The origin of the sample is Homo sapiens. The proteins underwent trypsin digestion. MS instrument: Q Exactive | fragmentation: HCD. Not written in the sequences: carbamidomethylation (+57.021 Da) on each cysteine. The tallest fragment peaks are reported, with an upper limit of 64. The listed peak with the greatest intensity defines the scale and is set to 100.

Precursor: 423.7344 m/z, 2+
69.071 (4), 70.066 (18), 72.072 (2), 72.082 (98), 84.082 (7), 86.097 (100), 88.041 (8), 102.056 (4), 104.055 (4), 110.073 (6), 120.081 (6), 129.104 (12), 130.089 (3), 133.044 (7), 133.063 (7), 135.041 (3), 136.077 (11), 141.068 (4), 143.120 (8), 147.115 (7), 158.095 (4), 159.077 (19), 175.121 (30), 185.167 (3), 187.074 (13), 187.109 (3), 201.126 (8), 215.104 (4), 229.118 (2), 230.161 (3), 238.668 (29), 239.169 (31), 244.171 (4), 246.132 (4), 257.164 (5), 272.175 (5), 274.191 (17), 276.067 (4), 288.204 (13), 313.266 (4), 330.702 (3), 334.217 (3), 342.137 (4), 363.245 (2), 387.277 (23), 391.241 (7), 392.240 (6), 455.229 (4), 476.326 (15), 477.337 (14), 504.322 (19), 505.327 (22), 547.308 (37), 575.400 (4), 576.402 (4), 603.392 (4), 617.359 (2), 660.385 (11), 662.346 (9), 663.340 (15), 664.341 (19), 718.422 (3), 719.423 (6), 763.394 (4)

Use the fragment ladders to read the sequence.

The uncharged mass of the precursor at m/z 423.7344 (2+) is 845.454 Da.

y series | from C-terminus | start H2O + H+ (19.018):
y1 175.121: +156.103 = R
y2 288.204: +113.083 = L/I
y3 387.277: +99.073 = V
y4 547.308: +160.031 = C(+57.02)
y5 660.385: +113.077 = L/I
Step from the last y ion to MH+: 186.08 = a gap consistent with W, or A + D, or E + G

Partial sequence: [186.08]LCVLR. L stands for leucine or isoleucine, which have the same mass.

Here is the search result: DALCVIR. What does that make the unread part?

186.08 = DA (calculated 186.064)
Its calculated mass is 845.443 Da, and the precursor gives 845.454.

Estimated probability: 98%
Ions assigned:
y1: 175.121
y2: 288.204
y3: 387.277
y4: 547.308
y5: 660.385
y5²⁺: 330.702
b2: 187.074
y1-NH3: 158.095
a1: 88.041
a2: 159.077
imm(V): 72.082
imm(L/I): 86.097
imm(C(cam)): 133.044